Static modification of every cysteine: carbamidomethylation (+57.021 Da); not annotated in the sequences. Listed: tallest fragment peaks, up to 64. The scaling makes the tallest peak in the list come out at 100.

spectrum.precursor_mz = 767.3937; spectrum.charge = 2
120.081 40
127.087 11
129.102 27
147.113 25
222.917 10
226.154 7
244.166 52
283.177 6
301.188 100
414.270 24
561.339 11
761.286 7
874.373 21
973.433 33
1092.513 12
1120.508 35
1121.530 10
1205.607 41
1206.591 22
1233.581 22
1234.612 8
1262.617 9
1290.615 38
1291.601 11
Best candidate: RCEEEGIVFIGPK
Reliability: very high, 99%
Calculated monoisotopic mass: 1532.7657 Da
Precursor mass error: +4.6 ppm
Share of listed intensity explained: 81%
Cleavages seen: 7 of 12
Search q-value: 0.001
Organism: Bacillus subtilis
Observed mass: 1532.773 Da
Stretches of unproven order: R1-G6
Assigned peaks: y1 (147.113), y2 (244.166), y3 (301.188), y4 (414.270), y5 (561.339), b6 (761.286), b7 (874.373), b8 (973.433), b9 (1120.508), b10 (1233.581), b11 (1290.615), y1-18 (129.102), y2-18 (226.154), y3-18 (283.177), a9 (1092.513), a11 (1262.617), F immonium (120.081)

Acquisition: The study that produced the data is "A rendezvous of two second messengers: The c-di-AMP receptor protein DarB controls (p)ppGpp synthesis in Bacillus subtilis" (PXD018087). Taxonomy: Bacillus subtilis subsp. subtilis str. 168. Pull-down eluates separated by SDS-PAGE; gel bands in-gel trypsin digested, C18 StageTip cleanup; nano-RSLC on Acclaim PepMap C18 50 cm column; Q Exactive HF or LTQ Orbitrap Velos, data-dependent top10 HCD. Sample conditions: strain: 168; material: affinity pull-down eluate; extract: SDS-PAGE gel band, in-gel trypsin digest. The peptides result from digestion with trypsin. Acquired with HCD fragmentation.